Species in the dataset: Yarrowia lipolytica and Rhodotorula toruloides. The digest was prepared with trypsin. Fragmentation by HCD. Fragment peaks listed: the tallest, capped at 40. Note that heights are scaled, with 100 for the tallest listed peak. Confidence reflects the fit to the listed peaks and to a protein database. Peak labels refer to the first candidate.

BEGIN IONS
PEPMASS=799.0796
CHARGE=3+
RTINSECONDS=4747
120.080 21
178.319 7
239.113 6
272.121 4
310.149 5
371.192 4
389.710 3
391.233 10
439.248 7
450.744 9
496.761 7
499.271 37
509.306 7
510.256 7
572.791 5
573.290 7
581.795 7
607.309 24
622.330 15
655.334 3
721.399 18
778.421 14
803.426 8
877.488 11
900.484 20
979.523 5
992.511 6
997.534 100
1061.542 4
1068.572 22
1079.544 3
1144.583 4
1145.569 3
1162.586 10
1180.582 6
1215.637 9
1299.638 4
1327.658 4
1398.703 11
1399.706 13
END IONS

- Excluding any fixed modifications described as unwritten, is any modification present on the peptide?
  No, there is none to report.

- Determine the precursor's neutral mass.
  2394.217 Da, where the mass equals 3 times (m/z − 1.00728).

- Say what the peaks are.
  immonium F 120.08, b2 239.11, b3 310.15, internal-VGVD 371.19, b9^2+ 389.71, y3 391.23, b10^2+ 439.25, y8^2+ 450.74, b11^2+ 496.76, y9^2+ 499.27, internal-PPLSD 510.26, b13-H2O^2+ 581.80, internal-PPPLSD 607.31, b7 622.33, b14-H2O^2+ 655.33, b8 721.40, b9 778.42, y7 803.43, b10 877.49, y8 900.48, y9-H2O 979.52, b11 992.51, y9 997.53, b12-H2O 1061.54, y10 1068.57, b12 1079.54, b13-H2O 1162.59, b13 1180.58, y11 1215.64, b14 1327.66, b15 1398.70, b15 M+1 1399.71

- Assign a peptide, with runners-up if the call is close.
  {"THAVGGVVGVDSTFAPPPLSDPFK": "very high"}

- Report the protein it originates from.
  Cystathionine gamma-synthase (AAT19DRAFT_16725, A0A2T0A462, Rhodotorula toruloides), residues 174 to 197 (not unique: other genes encoding it, 1).

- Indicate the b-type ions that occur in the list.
  b2, b3, b7, b8, b9, b10, b11, b12, b13, b14 and b15.

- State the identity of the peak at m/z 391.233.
  m/z: 391.233 | Ion: y3 | Description: the last 3 residues (PFK), charge 1+